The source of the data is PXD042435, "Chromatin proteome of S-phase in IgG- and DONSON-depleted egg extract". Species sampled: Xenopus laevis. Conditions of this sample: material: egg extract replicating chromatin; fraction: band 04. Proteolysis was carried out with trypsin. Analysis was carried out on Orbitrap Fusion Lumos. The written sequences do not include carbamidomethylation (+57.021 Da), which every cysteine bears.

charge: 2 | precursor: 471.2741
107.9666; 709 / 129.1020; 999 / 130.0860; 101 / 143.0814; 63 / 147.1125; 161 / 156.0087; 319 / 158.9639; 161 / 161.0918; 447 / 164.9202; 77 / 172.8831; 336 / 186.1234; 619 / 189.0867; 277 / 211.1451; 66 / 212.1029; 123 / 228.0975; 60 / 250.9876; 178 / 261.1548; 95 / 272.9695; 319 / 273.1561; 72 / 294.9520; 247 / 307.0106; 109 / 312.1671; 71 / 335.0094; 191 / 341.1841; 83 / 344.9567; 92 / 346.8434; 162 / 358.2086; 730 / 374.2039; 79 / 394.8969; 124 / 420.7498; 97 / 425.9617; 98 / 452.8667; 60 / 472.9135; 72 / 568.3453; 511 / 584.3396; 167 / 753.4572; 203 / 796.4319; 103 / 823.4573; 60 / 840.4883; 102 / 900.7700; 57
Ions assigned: 129.10 y1-H2O, 130.09 y1-NH3, 147.11 y1, 161.09 a2, 189.09 b2, 228.10 b3-H2O, 261.15 y2, 273.16 int(SGK), 341.18 y3-NH3, 358.21 y3, 374.20 b4, 420.75 y8^2, 568.35 y5, 584.34 b6, 753.46 y7, 823.46 y8-NH3, 840.49 y8
Top candidate: TSGKPLPNK
Confidence: 0.99
Precursor mass error: -0.6 ppm
Bond coverage: 6 of 8
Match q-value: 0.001
Species: Xenopus laevis